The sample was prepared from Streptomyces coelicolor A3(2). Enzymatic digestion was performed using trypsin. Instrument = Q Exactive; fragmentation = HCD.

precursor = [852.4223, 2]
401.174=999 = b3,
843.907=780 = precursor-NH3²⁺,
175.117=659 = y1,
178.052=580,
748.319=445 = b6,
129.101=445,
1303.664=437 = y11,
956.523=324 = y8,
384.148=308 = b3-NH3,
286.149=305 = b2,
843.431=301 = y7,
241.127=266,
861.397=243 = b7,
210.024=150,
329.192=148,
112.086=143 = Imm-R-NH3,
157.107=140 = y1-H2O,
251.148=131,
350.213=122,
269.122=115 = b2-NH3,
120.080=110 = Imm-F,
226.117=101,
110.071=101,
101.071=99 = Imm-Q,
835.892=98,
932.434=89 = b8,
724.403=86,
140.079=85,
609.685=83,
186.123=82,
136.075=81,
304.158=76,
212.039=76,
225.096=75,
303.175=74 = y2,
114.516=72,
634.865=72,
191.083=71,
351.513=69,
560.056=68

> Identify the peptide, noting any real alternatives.
REDFAEIAQQNVQR
Estimated probability: 99%

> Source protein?
tRNA (adenine(58)-N(1))-methyltransferase TrmI (SCO1651, Q9RJ57), residues 140 to 153 (other genes whose proteins hold it: 1).

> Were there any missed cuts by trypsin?
Missed cleavages: 1; C-terminal to R1.